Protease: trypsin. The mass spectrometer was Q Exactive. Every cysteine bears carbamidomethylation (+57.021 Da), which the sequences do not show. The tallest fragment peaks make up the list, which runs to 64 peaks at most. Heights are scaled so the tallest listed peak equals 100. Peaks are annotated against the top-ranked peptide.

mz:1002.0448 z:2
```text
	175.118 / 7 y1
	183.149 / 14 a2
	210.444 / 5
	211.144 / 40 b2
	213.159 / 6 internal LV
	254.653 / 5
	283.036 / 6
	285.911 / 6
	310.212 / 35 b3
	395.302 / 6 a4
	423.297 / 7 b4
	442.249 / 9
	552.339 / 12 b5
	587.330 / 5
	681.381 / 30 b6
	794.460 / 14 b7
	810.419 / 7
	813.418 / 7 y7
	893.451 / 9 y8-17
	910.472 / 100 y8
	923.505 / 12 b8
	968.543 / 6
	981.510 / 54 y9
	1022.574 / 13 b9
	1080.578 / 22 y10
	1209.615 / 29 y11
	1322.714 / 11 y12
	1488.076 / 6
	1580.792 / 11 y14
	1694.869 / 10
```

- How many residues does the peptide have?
  The peptide has 18 residues.

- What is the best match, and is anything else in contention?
  PLVIEEIEVAPPQANEVR
Assignment confidence: very strong
Not ruled out: none

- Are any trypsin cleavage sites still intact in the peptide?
  No site was missed.